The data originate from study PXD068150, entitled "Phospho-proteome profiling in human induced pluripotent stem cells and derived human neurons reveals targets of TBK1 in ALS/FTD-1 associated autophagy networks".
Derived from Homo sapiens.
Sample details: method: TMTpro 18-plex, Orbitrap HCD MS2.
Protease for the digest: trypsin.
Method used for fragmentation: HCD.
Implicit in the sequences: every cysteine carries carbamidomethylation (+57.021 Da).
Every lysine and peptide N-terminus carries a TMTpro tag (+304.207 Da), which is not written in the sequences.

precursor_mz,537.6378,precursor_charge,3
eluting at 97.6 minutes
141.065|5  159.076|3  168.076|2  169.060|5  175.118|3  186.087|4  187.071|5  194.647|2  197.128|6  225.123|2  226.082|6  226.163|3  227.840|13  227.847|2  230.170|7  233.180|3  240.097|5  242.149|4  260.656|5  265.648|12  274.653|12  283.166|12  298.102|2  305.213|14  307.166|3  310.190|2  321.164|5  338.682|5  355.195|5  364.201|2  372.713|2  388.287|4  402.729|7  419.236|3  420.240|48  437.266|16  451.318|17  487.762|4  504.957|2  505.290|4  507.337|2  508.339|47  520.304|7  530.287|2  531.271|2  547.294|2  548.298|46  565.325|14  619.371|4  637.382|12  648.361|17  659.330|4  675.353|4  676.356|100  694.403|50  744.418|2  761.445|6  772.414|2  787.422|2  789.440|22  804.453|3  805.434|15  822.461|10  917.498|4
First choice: DQQLQGEGK
Probability: 99%
Molecular formula: C56[13C]14H117N15[15N]4O23
Monoisotopic mass: 1609.8921 Da
From protein: SERPINE1 mRNA-binding protein 1 (SERBP1, Q8NC51)
Position in protein: 114-122
Protein's organism: Homo sapiens
Precursor neutral mass: 1609.892 Da
Residues whose order the peaks leave open: none
Assigned peaks:
451.318 y1
226.163 y1^2+
508.339 y2
637.382 y3
694.403 y4
822.461 y5
420.240 b1
548.298 b2
676.356 b3
789.440 b4
917.498 b5
619.371 y3-H2O
310.190 y3-H2O^2+
804.453 y5-H2O
805.434 y5-NH3
402.729 y5-H2O^2+
530.287 b2-H2O
531.271 b2-NH3
659.330 b3-NH3
772.414 b4-NH3
520.304 a2
648.361 a3
761.445 a4
159.076 internal GE-CO
169.060 internal GE-H2O
186.087 internal QG
187.071 internal GE
242.149 internal QL
305.213 whole tag